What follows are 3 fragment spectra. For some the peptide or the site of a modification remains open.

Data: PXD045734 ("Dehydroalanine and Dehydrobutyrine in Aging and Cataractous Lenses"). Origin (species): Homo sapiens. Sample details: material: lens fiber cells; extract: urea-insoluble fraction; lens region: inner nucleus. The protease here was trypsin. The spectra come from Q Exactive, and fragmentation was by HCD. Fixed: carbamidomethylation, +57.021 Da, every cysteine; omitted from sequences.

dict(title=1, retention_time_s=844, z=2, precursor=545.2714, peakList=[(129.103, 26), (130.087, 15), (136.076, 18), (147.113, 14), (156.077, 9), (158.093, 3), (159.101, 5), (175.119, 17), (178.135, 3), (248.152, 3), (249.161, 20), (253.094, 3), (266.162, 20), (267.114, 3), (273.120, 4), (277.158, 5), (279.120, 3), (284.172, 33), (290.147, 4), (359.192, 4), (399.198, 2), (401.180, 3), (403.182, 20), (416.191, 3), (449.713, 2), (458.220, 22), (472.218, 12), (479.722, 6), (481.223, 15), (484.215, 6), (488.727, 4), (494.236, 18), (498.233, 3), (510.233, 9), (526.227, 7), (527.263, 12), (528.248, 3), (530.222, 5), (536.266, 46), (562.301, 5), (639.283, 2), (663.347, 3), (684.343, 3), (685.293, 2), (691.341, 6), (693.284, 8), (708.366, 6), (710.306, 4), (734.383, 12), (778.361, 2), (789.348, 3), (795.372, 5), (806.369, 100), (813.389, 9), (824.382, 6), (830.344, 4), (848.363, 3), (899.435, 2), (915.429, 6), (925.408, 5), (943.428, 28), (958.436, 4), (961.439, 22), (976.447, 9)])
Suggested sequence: LYEREDHK, confident, 99%
Formula: C47H72N14O16
Protein match: Gamma-crystallin C (CRYGC, P07315)
Position in protein: 92-99
Species: Homo sapiens
Peaks accounted for: b6 (806.369), precursor-H2O²⁺ (536.266), y2 (284.172), b7 (943.428), y1-H2O (129.103), a2 (249.161), y2-H2O (266.162), Y immonium (136.076), y1-NH3 (130.087), y1 (147.113), b7²⁺ (472.218), y6 (813.389), y4-H2O (510.233), y7 (976.447), b5 (691.341), y7-H2O²⁺ (479.722), a7 (915.429), y6-H2O (795.372), b7-H2O (925.408), int(ERED) (530.222), b4 (562.301), b2 (277.158), y7²⁺ (488.727), y7-H2O (958.436), int(RED) (401.180), int(DH) (253.094), b6-NH3 (789.348), a5 (663.347), y5 (684.343), y4 (528.248), y3 (399.198)

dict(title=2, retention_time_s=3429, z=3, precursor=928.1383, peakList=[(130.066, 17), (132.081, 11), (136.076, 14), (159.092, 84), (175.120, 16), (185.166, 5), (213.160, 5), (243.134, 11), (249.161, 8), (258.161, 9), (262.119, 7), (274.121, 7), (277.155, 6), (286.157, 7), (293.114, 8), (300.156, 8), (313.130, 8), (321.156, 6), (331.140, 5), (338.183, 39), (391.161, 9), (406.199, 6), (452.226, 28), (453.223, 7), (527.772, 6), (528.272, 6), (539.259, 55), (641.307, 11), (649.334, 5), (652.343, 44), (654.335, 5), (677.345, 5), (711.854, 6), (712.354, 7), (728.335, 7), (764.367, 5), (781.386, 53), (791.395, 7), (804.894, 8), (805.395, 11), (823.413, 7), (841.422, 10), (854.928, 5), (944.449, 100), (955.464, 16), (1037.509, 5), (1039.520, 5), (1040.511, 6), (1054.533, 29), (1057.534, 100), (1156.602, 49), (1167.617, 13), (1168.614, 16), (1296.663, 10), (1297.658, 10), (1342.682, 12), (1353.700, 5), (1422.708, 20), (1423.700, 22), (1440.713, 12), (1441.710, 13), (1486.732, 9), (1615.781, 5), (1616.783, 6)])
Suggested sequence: FNEIHSLNVLEGSWVLYELSNYR, confident, 99%
Formula: C128H188N32O38
Protein match: Gamma-crystallin D (CRYGD, P07320)
Position in protein: 118-140
Species: Homo sapiens
Peaks accounted for: y8 (1057.534), y7 (944.449), W immonium (159.092), y4 (539.259), y6 (781.386), y9 (1156.602), y5 (652.343), y2 (338.183), b9 (1054.533), y3 (452.226), b13-NH3 (1423.700), b13-H2O (1422.708), b10+i (1168.614), b8 (955.464), y1 (175.120), Y immonium (136.076), b13+i (1441.710), b10 (1167.617), y10 (1342.682), b13 (1440.713), b5 (641.307), b14-NH3²⁺ (805.395), int(EI) (243.134), b11+i (1297.658), b7 (841.422), b11 (1296.663), int(WV-CO) (258.161), b3 (391.161), y12 (1486.732), b14-H2O²⁺ (804.894), int(YE) (293.114), int(GSW-H2O) (313.130), int(LY-CO) (249.161), int(LEG) (300.156), b7-H2O (823.413), int(WV) (286.157), b2 (262.119), b13-NH3²⁺ (712.354), int(SW) (274.121), b6 (728.335), b5²⁺ (321.156), b9²⁺+i (528.272), b13-H2O²⁺ (711.854), b9²⁺ (527.772), int(LYE) (406.199), y13+i (1616.783), int(LY) (277.155), y8-NH3 (1040.511), int(VL-CO) (185.166), y13 (1615.781), b12²⁺ (677.345), int(GSW) (331.140), b15-NH3²⁺ (854.928), y8-H2O (1039.520), b9-NH3 (1037.509), int(VL) (213.160)

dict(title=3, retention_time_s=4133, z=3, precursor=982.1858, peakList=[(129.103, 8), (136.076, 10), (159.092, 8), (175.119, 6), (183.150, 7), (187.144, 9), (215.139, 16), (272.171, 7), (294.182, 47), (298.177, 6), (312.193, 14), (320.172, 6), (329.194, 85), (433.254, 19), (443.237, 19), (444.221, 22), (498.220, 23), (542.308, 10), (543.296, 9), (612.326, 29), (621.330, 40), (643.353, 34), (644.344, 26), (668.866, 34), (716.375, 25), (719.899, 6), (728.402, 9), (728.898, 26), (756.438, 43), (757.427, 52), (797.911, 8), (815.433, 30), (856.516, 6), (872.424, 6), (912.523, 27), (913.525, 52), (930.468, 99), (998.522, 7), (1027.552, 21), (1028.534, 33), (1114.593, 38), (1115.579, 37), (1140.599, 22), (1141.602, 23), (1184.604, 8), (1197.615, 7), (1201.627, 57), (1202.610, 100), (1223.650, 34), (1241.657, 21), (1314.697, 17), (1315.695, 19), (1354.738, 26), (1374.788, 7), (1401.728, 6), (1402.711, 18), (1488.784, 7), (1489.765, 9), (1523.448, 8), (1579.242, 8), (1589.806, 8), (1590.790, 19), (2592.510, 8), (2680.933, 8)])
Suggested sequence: no confident match
Seems to contain ions of: YRIPADVDPLTITSSLSSDGVLTVNGPR [z=3] - y1 (175.119), y2 (272.171), b2 (320.172), y3 (329.194), b3 (433.254), y4 (443.237), y5 (542.308), y6 (643.353), b6 (716.375), y7 (756.438), y9 (912.523), b8 (930.468), y10 (1027.552), y11 (1114.593), b10 (1140.599), b11 (1241.657), y13 (1314.697), b12 (1354.738), y14 (1401.728), y16 (1589.806)